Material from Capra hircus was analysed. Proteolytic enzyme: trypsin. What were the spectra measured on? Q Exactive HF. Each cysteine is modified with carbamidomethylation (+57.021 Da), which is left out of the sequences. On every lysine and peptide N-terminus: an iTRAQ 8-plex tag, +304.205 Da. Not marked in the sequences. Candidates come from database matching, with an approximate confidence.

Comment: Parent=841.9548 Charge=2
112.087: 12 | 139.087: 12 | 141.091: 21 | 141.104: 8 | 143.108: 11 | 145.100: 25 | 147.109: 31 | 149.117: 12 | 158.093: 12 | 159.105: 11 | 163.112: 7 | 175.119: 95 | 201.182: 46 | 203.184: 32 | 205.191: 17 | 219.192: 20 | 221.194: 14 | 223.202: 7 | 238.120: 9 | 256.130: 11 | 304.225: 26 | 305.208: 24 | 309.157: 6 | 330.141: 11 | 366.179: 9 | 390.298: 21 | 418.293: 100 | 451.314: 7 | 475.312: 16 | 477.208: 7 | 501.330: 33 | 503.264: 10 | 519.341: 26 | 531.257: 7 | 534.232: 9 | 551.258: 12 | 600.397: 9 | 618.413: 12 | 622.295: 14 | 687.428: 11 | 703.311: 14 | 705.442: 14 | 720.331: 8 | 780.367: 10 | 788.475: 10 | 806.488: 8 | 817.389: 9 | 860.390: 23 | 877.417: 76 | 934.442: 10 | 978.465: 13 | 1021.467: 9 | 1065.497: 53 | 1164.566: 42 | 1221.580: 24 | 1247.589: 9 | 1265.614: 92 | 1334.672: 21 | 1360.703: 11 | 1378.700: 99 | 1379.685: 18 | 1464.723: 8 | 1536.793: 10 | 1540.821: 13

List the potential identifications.
1. LTVSTPGTAGFGDR - 0.99

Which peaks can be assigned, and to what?
y1 (175.119) | y5 (551.258) | y6 (622.295) | y8 (780.367) | y9 (877.417) | y10 (978.465) | y11 (1065.497) | y12 (1164.566) | y13 (1265.614) | b1 (418.293) | b2 (519.341) | b3 (618.413) | b4 (705.442) | b5 (806.488) | y1-17 (158.093) | y3-17 (330.141) | y4-17 (477.208) | y5-17 (534.232) | y9-17 (860.390) | b2-18 (501.330) | b3-18 (600.397) | b4-18 (687.428) | b5-18 (788.475) | a1 (390.298) | internal TPG-18 (238.120) | internal TPG (256.130) | internal PGTAGF (531.257) | immonium R-17 (112.087)

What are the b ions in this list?
b1, b2, b3, b4 and b5.

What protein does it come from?
Nuclear pore complex protein Nup153 (NUP153, A0A452FV25), residues 708 to 721 (not unique: other genes encoding it, 10).

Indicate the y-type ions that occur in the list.
y1, y5, y6, y8, y9, y10, y11, y12 and y13.